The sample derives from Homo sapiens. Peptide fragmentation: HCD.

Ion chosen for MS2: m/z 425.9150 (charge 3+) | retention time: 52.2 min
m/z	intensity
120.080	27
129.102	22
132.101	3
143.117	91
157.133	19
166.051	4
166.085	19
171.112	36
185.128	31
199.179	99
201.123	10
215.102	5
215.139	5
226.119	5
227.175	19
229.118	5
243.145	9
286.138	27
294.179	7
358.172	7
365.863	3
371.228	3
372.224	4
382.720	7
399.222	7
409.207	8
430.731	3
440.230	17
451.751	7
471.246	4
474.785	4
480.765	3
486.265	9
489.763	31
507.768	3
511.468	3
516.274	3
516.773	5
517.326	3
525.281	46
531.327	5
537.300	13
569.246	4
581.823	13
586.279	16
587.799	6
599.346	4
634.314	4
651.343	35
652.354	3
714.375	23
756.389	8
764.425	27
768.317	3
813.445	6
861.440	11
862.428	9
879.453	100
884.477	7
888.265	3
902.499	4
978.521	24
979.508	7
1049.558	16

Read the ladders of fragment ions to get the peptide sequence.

A precursor at m/z 425.9150 with charge 3+ means a neutral mass of 1274.723 Da.

y ions, from the C-terminus, starting at water plus a proton (19.018):
y1 166.085: +147.067 = F
y2 294.179: +128.094 = K
y3 409.207: +115.028 = D
y4 537.300: +128.093 = K
y5 651.343: +114.043 = N
y6 764.425: +113.082 = L/I
y7 879.453: +115.028 = D
y8 978.521: +99.068 = V
y9 1049.558: +71.037 = A
Last y -> MH+ (whole peptide): 226.17 = perhaps L/I + L/I

These singly charged ions give only part of the sequence: <226.17>AVDLNKDKF. I and L are not distinguished.

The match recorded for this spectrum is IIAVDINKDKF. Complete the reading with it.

- II: calculated 226.168, observed 226.17
The peptide's calculated mass is 1274.723 Da.

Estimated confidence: high
Fragment ions:
F immonium: 120.080
internal AV-CO: 143.117
internal IA-CO: 157.133
y1: 166.085
internal AV: 171.112
internal IA: 185.128
a2: 199.179
internal DI-CO: 201.123
internal VD: 215.102
b2: 227.175
internal DI: 229.118
internal NK: 243.145
internal AVD: 286.138
y2: 294.179
internal NKD: 358.172
internal KDK: 372.224
y6^2+: 382.720
internal IAVD: 399.222
y3: 409.207
y7^2+: 440.230
internal NKDK: 486.265
y8^2+: 489.763
y9-H2O^2+: 516.274
y9-NH3^2+: 516.773
y9^2+: 525.281
y4: 537.300
y10^2+: 581.823
y5-NH3: 634.314
y5: 651.343
y6: 764.425
y7-H2O: 861.440
y7-NH3: 862.428
y7: 879.453
y8: 978.521
y9: 1049.558